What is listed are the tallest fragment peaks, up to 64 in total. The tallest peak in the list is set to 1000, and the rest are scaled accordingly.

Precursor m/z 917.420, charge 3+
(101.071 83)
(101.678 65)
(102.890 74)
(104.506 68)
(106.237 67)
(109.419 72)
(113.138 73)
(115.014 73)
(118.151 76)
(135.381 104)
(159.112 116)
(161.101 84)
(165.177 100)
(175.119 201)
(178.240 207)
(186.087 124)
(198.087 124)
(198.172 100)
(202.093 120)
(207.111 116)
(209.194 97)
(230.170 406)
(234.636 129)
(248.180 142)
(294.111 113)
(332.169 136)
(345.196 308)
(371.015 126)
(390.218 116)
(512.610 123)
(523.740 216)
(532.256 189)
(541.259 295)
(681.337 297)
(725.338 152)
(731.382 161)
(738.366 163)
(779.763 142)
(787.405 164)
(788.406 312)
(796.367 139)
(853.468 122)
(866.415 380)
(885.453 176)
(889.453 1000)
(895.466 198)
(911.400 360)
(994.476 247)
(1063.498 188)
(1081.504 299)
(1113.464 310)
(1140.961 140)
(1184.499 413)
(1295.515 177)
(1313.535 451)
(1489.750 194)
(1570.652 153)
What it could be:
- [TMT6plex]-YGSGSGQQSVTGVEASDDANSYWR (firm, 99%)
Modified residues: a TMT 6/10/11-plex tag on the N-terminus | Formula: C113[13C]4H173N32[15N]O44 | Calculated monoisotopic mass: 2749.2419 Da | Intensity explained: 41% | From protein: MIR domain-containing protein (SDF2L1, A0ABI8AK95) | Location: 101-124 | Organism: Felis catus | Order taken from the database: Y1-S5, T11-V13, S16-D17, N20-W23
Labelled peaks:
101.071  imm Q
175.119  y1
230.170  whole tag
681.337  b5
725.338  y5
738.366  b6
796.367  y6
866.415  b7
911.400  y7
994.476  b8
1063.498  b9-18
1081.504  b9
1113.464  y9
1184.499  y10
1295.515  y11-18
1313.535  y11
1570.652  y14

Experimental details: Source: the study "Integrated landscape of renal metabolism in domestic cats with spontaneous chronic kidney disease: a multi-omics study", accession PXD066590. The specimen is from Felis catus. Sample details: material: kidney cortex. The protease used was trypsin. Instrument of acquisition: Orbitrap Fusion Lumos.